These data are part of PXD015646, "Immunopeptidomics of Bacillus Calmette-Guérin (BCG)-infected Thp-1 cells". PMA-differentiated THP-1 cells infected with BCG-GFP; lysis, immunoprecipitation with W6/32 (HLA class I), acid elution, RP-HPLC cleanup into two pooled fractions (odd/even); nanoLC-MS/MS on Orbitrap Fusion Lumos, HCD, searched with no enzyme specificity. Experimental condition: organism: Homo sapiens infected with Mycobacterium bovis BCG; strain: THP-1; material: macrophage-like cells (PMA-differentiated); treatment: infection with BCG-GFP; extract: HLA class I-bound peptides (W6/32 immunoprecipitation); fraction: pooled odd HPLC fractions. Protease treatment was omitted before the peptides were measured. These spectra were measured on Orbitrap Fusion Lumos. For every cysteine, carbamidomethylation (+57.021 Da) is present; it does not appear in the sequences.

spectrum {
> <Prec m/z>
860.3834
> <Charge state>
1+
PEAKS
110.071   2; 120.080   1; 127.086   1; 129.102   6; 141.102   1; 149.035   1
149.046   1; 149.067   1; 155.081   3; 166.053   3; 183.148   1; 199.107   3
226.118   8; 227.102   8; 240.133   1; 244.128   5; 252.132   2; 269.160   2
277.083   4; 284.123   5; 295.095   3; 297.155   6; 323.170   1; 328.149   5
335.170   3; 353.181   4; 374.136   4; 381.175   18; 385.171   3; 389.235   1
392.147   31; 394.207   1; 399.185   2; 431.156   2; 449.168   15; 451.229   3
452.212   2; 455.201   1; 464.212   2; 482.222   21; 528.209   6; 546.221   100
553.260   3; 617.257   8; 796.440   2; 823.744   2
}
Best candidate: AATAPGPEM(ox) 0.99
Modifications: oxidation on M9 | Elemental formula: C35H57N9O14S | Explained intensity: 88% | Backbone bonds with an ion: 6 of 8 | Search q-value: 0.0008 | Observed mass: 859.376 Da | Residues the ladder does not order: A1-T3
Assigned peaks:
y5: 546.221
y3: 392.147
y5-CH4SO: 482.222
internal PGPE: 381.175
y4: 449.168
internal APG: 226.118
internal PE: 227.102
y6: 617.257
y5-H2O: 528.209
b4-H2O: 297.155
y3-CH4SO: 328.149
internal GPE: 284.123
b3: 244.128
y3-H2O: 374.136
y2-H2O: 277.083
y6-CH4SO: 553.260
internal PG: 155.081
y4-CH4SO: 385.171
internal PE-CO: 199.107
y2: 295.095
b6-H2O: 451.229
y1: 166.053
y4-H2O: 431.156
internal PGP: 252.132
internal APGP: 323.170
internal PG-CO: 127.086
b5-H2O: 394.207